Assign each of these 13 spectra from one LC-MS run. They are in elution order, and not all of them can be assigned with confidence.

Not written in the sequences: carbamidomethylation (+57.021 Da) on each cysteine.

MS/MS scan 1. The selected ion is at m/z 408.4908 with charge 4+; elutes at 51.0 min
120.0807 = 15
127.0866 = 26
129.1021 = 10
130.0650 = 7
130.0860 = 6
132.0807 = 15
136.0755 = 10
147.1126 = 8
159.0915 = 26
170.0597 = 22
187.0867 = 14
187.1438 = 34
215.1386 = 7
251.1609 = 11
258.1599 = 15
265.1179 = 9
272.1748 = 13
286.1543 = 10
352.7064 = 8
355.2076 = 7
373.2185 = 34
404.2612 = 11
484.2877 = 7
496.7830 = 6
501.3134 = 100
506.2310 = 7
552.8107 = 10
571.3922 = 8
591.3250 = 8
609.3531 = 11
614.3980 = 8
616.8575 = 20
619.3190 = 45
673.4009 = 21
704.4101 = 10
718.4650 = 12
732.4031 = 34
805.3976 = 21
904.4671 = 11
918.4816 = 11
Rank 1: unassigned
Precursor neutral mass: 1629.934 Da

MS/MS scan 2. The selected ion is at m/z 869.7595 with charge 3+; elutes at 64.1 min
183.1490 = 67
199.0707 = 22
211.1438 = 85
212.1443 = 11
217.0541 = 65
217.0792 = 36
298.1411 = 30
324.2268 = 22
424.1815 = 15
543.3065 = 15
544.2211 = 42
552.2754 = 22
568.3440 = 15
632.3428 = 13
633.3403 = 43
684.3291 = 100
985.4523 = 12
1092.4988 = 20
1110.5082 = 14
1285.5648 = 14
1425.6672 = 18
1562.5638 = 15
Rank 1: DTVPLLPN[Deamidated]GHHPAFPGNGTPPNDKN (50%); DTVPLLPNGHHPAFPGNGTPPNDKN as its M+1 isotope (10%)
Either deamidation, or the instrument picked a heavier isotope.
Precursor neutral mass: 2606.257 Da
Fragment assignments (top candidate): {"684.3291": "y6", "1110.5082": "y11", "1425.6672": "y14", "217.0792": "b2", "1092.4988": "y11-H2O", "199.0707": "b2-H2O", "298.1411": "b3-H2O", "324.2268": "int PLL", "424.1815": "int PPND", "552.2754": "int PPNDK"}

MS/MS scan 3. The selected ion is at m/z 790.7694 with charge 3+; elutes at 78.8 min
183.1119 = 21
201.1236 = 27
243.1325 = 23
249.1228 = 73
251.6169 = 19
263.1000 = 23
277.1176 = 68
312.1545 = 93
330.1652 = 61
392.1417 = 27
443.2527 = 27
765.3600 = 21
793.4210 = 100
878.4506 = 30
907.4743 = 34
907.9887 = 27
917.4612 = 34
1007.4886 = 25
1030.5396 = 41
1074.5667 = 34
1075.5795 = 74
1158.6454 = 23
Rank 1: LSELLEVPSDKKIEELSLGNR as its M+1 isotope (90%)
Monoisotopic mass: 2368.2850 Da
Precursor neutral mass: 2369.286 Da (M+1 peak)
Fragment assignments: {"917.4612": "y8", "1030.5396": "y9", "1158.6454": "y10", "793.4210": "y14^2+", "907.4743": "y16^2+", "201.1236": "b2", "330.1652": "b3", "443.2527": "b4", "183.1119": "b2-H2O", "312.1545": "b3-H2O", "243.1325": "int EL"}

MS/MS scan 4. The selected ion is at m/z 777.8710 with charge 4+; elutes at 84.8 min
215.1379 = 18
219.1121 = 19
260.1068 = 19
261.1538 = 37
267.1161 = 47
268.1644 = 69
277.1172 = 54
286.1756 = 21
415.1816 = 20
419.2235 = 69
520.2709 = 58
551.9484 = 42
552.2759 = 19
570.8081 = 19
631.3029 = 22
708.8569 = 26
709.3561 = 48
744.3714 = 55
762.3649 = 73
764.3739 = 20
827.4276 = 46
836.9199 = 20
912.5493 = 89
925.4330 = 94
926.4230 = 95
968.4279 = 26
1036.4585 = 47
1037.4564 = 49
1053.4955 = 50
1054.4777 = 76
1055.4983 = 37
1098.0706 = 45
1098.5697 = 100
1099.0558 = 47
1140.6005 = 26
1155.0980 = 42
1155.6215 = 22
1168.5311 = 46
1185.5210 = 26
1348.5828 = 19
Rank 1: ANKGNKDVVDVFEATTAYMQ[Deamidated]YNQTGTNK (65%); ANKGNKDVVDVFEATTAYMQYN[Deamidated]QTGTNK (10%); ANKGNKDVVDVFEATTAYMQYNQ[Deamidated]TGTNK (5%)
These differ only in where the modification sits.
Precursor neutral mass: 3107.455 Da
Fragment assignments (top candidate): {"261.1538": "y2", "419.2235": "y4", "520.2709": "y5", "762.3649": "y7", "925.4330": "y8", "1054.4777": "y9", "1185.5210": "y10", "1348.5828": "y11", "827.4276": "b8", "1140.6005": "b11", "570.8081": "b11^2+", "708.8569": "b13^2+", "744.3714": "b14^2+", "631.3029": "y6-NH3", "1036.4585": "y9-H2O", "1037.4564": "y9-NH3", "836.9199": "b16-NH3^2+", "277.1172": "int FE"}

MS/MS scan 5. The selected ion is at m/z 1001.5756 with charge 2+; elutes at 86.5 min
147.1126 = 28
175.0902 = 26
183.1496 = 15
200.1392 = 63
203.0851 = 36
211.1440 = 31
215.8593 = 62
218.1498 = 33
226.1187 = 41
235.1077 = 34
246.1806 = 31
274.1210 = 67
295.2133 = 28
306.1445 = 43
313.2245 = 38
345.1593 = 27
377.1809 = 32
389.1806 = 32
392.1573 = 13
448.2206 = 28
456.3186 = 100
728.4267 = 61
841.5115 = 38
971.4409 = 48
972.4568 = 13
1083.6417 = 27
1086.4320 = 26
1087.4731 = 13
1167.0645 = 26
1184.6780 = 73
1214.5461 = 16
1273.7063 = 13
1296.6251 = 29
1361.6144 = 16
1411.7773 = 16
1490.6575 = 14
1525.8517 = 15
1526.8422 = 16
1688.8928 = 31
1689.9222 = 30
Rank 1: AKIYNNITELIGNTPIVK as its M+1 isotope (99%)
Monoisotopic mass: 2000.1306 Da
Precursor neutral mass: 2001.137 Da (M+1 peak)
Fragment assignments: {"147.1126": "y1", "246.1806": "y2", "456.3186": "y4", "728.4267": "y7", "841.5115": "y8", "1083.6417": "y10", "1184.6780": "y11", "1525.8517": "y14", "1688.8928": "y15", "200.1392": "b2", "313.2245": "b3", "1273.7063": "b11", "295.2133": "b3-H2O", "183.1496": "int PI-CO", "211.1440": "int PI", "392.1573": "int YNN", "1526.8422": "y14 isotope"}

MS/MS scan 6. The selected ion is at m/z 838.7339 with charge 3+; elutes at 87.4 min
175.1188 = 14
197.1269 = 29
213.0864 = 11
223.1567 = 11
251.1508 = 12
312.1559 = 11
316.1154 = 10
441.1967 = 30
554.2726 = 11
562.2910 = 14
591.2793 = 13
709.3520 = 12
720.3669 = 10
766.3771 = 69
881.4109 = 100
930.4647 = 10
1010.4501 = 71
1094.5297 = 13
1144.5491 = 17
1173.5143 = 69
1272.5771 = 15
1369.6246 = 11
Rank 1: DPVEIKEADFPVYEN[Deamidated]GFSQATR as its M+1 isotope (90%)
Monoisotopic mass: 2512.1758 Da
Precursor neutral mass: 2513.180 Da (M+1 peak)
Fragment assignments: {"175.1188": "y1", "562.2910": "y5", "709.3520": "y6", "766.3771": "y7", "881.4109": "y8", "1010.4501": "y9", "1173.5143": "y10", "1272.5771": "y11", "1369.6246": "y12", "213.0864": "b2", "312.1559": "b3", "441.1967": "b4", "554.2726": "b5", "1144.5491": "b10", "197.1269": "int PV", "316.1154": "int EAD"}

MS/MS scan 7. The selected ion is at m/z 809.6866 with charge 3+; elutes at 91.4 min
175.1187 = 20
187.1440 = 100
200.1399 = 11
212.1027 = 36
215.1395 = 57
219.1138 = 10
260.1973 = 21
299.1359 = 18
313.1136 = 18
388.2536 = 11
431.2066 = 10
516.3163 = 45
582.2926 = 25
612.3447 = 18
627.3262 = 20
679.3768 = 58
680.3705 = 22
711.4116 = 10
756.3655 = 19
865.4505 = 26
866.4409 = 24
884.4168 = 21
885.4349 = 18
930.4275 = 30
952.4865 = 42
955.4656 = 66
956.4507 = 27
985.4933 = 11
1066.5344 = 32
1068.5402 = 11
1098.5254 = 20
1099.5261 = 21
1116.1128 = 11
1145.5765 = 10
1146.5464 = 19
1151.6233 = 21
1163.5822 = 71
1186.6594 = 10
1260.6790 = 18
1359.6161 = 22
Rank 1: N[Deamidated]SQAGSGWDSSDAPNSWYGAGAIK (45%); NSQ[Deamidated]AGSGWDSSDAPNSWYGAGAIK (35%)
These differ only in where the modification sits.
Precursor neutral mass: 2426.038 Da
Fragment assignments (top candidate): {"260.1973": "y2", "388.2536": "y4", "516.3163": "y6", "679.3768": "y7", "865.4505": "y8", "952.4865": "y9", "1066.5344": "y10", "1163.5822": "y11", "582.2926": "y11^2+", "1145.5765": "y11-H2O", "1146.5464": "y11-NH3", "313.1136": "b3-H2O", "299.1359": "int PNS"}

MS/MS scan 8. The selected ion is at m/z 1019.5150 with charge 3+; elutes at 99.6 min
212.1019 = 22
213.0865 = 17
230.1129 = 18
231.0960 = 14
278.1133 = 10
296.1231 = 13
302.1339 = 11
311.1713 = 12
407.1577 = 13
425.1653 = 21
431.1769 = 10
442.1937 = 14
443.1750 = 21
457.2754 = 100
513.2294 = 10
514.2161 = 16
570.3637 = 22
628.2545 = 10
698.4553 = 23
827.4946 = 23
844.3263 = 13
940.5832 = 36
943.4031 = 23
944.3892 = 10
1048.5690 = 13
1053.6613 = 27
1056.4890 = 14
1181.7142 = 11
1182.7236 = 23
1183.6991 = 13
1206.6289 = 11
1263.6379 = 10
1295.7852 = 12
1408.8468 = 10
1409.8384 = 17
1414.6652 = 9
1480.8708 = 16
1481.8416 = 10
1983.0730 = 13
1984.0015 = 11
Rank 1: QTTEADTDVIDDSNAANLQ[Deamidated]ILEKLPNVK (55%); QTTEADTDVIDDSNAAN[Deamidated]LQILEKLPNVK (35%)
These differ only in where the modification sits.
Precursor neutral mass: 3055.523 Da
Fragment assignments (top candidate): {"457.2754": "y4", "570.3637": "y5", "698.4553": "y6", "827.4946": "y7", "940.5832": "y8", "1053.6613": "y9", "1182.7236": "y10", "1295.7852": "y11", "1409.8384": "y12", "1480.8708": "y13", "1983.0730": "y18", "1048.5690": "y19^2+", "1263.6379": "y23^2+", "230.1129": "b2", "212.1019": "b2-H2O", "213.0865": "b2-NH3", "442.1937": "b4-H2O", "443.1750": "b4-NH3", "513.2294": "b5-H2O", "514.2161": "b5-NH3", "628.2545": "b6-H2O", "844.3263": "b8-H2O", "943.4031": "b9-H2O", "944.3892": "b9-NH3", "1056.4890": "b10-H2O", "231.0960": "int TE", "302.1339": "int TEA", "311.1713": "int PNV", "431.1769": "int DTDV"}

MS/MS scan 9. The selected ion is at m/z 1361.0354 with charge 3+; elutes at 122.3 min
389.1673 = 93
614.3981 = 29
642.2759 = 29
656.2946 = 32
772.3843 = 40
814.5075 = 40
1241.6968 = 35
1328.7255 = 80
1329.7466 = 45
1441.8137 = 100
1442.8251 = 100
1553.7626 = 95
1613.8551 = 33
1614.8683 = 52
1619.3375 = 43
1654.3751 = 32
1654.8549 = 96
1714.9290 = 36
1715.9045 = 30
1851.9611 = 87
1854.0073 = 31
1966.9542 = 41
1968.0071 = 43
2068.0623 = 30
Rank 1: VSSDVGNIAIQNSSLSDIDVVDHTGDISAENLTVLNLVR as its M+1 isotope (55%); VSSDVGNIAIQNSSLSNIDVVDHTGDISAEN[Deamidated]LTVLNLVR as its M+1 isotope (10%); VSSDVGNIAIQNSSLSNIDVVDHTGDISAENLTVLNLVR as its M+2 isotope (10%); VSSDVGNIAIQNSSLSN[Deamidated]IDVVDHTGDISAENLTVLNLVR as its M+1 isotope (5%)
Precursor neutral mass: 4080.084 Da (M+1 peak)
Fragment assignments (top candidate): {"614.3981": "y5", "814.5075": "y7", "1241.6968": "y11", "1441.8137": "y13", "1613.8551": "y15", "1714.9290": "y16", "1851.9611": "y17", "1619.3375": "y30^2+", "1654.8549": "y31^2+", "389.1673": "b4", "772.3843": "b8", "1553.7626": "y29-H2O^2+", "642.2759": "b7-NH3", "1442.8251": "y13 isotope", "1614.8683": "y15 isotope"}

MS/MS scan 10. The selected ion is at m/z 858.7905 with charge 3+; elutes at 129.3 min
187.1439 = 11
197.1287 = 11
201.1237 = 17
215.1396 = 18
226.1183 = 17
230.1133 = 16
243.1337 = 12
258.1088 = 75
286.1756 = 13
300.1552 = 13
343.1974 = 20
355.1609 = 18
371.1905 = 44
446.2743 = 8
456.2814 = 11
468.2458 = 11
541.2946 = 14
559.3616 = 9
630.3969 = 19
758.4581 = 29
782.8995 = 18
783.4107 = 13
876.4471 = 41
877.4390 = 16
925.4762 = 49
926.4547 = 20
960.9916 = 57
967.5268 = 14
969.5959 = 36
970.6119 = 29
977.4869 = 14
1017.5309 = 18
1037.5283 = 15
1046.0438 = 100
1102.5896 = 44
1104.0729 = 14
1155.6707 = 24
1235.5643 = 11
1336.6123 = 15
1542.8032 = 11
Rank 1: AGEIIGIAGIDGNGQSELVQAITGLR with a sodium ion in place of a proton (+21.982 Da) (unlocalised) (40%)
Precursor neutral mass: 2573.350 Da
Fragment assignments: {"446.2743": "y4", "559.3616": "y5", "630.3969": "y6", "758.4581": "y7", "970.6119": "y9", "782.8995": "y15^2+", "925.4762": "y18^2+", "960.9916": "y19^2+", "1017.5309": "y20^2+", "1046.0438": "y21^2+", "1102.5896": "y22^2+", "258.1088": "b3", "371.1905": "b4", "541.2946": "b6", "1037.5283": "y21-NH3^2+", "230.1133": "a3", "343.1974": "a4", "187.1439": "int IT-CO", "197.1287": "int IT-H2O", "215.1396": "int IT", "243.1337": "int EI", "286.1756": "int AIT", "300.1552": "int GEI"}

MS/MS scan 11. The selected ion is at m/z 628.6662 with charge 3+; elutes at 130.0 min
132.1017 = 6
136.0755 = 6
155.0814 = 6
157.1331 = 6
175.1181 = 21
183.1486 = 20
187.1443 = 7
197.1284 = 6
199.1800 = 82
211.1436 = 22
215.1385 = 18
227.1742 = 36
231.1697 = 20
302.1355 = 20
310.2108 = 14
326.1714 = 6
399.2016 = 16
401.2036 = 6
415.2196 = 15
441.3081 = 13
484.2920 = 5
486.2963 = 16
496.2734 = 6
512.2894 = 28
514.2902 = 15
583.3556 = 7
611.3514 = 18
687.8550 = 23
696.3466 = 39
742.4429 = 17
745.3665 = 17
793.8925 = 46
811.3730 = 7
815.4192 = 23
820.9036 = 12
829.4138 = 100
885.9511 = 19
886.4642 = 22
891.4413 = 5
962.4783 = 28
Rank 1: IIAPDTTILIDYMLNR and a sodium ion in place of a proton (+21.982 Da), position not fixed by the fragments (90%)
Precursor neutral mass: 1882.977 Da
Fragment assignments: {"175.1181": "y1", "696.3466": "y5", "687.8550": "y11^2+", "745.3665": "y12^2+", "793.8925": "y13^2+", "829.4138": "y14^2+", "885.9511": "y15^2+", "227.1742": "b2", "820.9036": "y14-NH3^2+", "199.1800": "a2", "187.1443": "int TI-CO", "197.1284": "int TI-H2O", "215.1385": "int TI", "441.3081": "int TILI", "136.0755": "immonium Y"}

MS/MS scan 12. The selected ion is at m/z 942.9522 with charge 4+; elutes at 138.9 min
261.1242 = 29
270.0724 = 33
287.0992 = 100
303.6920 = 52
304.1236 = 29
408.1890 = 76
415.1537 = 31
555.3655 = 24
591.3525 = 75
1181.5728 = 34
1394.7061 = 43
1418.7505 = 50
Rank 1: NGDQPYFMQDTIHLGWN[Deamidated]GWLAFDKEVNPFLSK (30%); NGDQPYFMQDTIHLGWNGWLAFDKEVNPFLSK as its M+1 isotope (20%); NGDQPYFMQDTIHLGWNGWLAFDKEVN[Deamidated]PFLSK (5%)
Either deamidation, or the instrument picked a heavier isotope.
Precursor neutral mass: 3767.780 Da
Fragment assignments (top candidate): {"591.3525": "y5", "1394.7061": "y12", "287.0992": "b3", "415.1537": "b4", "270.0724": "b3-NH3", "261.1242": "int PY", "408.1890": "int PYF"}

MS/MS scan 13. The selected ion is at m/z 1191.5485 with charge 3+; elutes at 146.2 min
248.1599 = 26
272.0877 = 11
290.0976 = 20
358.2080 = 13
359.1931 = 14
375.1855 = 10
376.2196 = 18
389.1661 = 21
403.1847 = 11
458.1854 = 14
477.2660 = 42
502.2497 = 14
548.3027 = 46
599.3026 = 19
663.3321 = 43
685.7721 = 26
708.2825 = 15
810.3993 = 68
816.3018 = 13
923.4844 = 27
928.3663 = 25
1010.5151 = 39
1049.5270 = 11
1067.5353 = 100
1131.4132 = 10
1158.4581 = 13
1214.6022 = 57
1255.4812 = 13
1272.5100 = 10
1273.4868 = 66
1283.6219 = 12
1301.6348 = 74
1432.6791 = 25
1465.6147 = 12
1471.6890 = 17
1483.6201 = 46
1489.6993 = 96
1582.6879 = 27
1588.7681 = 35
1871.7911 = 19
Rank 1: AAAN[Deamidated]ESYGYTEDPIVSSDIVGMSFGSLFDATQTK (90%)
Monoisotopic mass: 3571.6188 Da
Error: +1.4 ppm
Precursor neutral mass: 3571.624 Da
Fragment assignments: {"248.1599": "y2", "376.2196": "y3", "477.2660": "y4", "548.3027": "y5", "663.3321": "y6", "810.3993": "y7", "923.4844": "y8", "1010.5151": "y9", "1067.5353": "y10", "1214.6022": "y11", "1301.6348": "y12", "1432.6791": "y13", "1489.6993": "y14", "1588.7681": "y15", "458.1854": "b5", "708.2825": "b7", "928.3663": "b9", "1158.4581": "b11", "1273.4868": "b12", "1483.6201": "b14", "1582.6879": "b15", "1871.7911": "b18", "358.2080": "y3-H2O", "359.1931": "y3-NH3", "1049.5270": "y10-H2O", "1283.6219": "y12-H2O", "1471.6890": "y14-H2O", "1255.4812": "b12-H2O", "1465.6147": "b14-H2O", "272.0877": "int SSD-H2O", "290.0976": "int SSD", "389.1661": "int VSSD", "403.1847": "int SSDI", "599.3026": "int PIVSSD"}

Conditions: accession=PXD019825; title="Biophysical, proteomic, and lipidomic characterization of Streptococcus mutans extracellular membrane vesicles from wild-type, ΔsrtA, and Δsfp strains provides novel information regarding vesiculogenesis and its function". The origin of the sample is Streptococcus mutans serotype C. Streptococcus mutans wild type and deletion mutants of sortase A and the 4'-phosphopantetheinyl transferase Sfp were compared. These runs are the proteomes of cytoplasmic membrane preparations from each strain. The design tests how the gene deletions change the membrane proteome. Experimental condition: material: cytoplasmic membrane; medium: Terleckyj defined medium; genotype: srtA deletion. The proteins underwent trypsin digestion. Which instrument? Q Exactive HF.